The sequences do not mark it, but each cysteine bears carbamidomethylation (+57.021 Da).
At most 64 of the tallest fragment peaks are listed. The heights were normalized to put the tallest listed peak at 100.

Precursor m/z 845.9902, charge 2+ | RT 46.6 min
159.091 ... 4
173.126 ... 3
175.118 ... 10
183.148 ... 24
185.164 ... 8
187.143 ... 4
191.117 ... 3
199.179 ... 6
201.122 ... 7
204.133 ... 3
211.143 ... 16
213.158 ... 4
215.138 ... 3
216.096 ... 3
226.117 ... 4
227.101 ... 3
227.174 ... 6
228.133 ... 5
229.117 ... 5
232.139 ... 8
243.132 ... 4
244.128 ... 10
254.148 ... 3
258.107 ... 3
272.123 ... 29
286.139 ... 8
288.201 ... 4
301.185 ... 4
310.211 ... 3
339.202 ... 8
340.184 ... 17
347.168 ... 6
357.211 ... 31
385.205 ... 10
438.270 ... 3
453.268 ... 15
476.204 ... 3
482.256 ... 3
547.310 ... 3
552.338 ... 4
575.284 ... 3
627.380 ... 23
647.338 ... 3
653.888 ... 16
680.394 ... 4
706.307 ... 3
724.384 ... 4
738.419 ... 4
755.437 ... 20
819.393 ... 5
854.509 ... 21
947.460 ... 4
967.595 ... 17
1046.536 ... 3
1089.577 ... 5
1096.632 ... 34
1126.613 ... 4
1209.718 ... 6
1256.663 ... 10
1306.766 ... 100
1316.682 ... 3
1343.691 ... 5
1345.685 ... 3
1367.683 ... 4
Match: IN[Deamidated]GVPIELVQPEILR
Assignment confidence: probable, 95%
Theoretical neutral mass: 1689.9665 Da
Mass error: -0.4 ppm
Explained intensity: 80%
Bond coverage: 11 of 14
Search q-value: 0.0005
Measured neutral mass: 1689.966 Da
Assigned peaks: 1306.77 y11, 1096.63 y9, 357.21 a4, 272.12 internal N[Deamidated]GV, 183.15 internal PI-CO, 627.38 y5, 854.51 y7, 755.44 y6, 967.60 y8, 340.18 internal PIE, 211.14 internal PI, 653.89 y11(2+), 453.27 internal PIEL, 175.12 y1, 385.21 b4, 286.14 b3, 185.16 internal LV-CO, 201.12 a2, 199.18 internal IL-CO, 227.17 internal IL, 1209.72 y10, 228.13 internal VQ, 229.12 b2, 552.34 internal PIELV, 213.16 internal LV, 243.13 internal IE, 680.39 internal PIELVQ, 226.12 internal QP, 724.38 b7, 738.42 y6-NH3, 288.20 y2, 215.14 internal IE-CO, 227.10 internal PE, 310.21 internal VPI, 482.26 b5, 254.15 internal GVP, 438.27 internal LVQP

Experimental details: The biological source of the sample is Nicotiana benthamiana. Agroinfiltrated leaves; biotin-labelled proteins enriched on streptavidin beads, or GFP-fusions immunoprecipitated with anti-GFP nanobody beads; on-bead or S-trap trypsin digestion; C18 nanoLC, Q Exactive Plus positive mode, top-10 DDA. Experimental condition: material: leaf; treatment: biotin labelling; time: 30 min; extract: streptavidin enrichment of biotinylated proteins. The digestion used trypsin. The peptide ions were fragmented by HCD.